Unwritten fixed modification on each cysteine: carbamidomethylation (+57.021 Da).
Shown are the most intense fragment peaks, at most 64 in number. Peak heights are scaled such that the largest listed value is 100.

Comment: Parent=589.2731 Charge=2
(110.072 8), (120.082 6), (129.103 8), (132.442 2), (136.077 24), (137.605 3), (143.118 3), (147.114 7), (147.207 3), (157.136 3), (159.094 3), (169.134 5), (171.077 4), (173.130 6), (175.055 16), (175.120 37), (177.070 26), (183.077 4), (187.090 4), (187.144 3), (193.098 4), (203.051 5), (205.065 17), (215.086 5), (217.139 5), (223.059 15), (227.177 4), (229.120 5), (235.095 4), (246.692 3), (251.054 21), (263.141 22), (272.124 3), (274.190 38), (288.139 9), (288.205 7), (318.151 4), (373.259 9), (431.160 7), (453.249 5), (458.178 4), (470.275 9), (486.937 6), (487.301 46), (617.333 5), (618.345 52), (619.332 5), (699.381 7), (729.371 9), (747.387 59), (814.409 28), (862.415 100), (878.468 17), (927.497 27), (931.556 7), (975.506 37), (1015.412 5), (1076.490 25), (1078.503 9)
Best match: [Acetyl]-CLDEMNVVR - near certain
Molecular formula: C47H80N14O17S2
Explained intensity: 53%
Bond coverage: 8 of 8
Species: Homo sapiens
Identified fragments: y7+ = 862.42 | y6+ = 747.39 | y5+ = 618.35 | y4+ = 487.30 | y2+ = 274.19 | y8+ = 975.51 | y1+ = 175.12 | a1+ = 175.06 | a2+ = 288.14 | y6-H2O+ = 729.37 | y3+ = 373.26 | y4-NH3+ = 470.28 | b3+ = 431.16 | int LD = 229.12 | b1+ = 203.05

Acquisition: Sampled organism(s): Homo sapiens. Tandem mass spectra were obtained by HCD.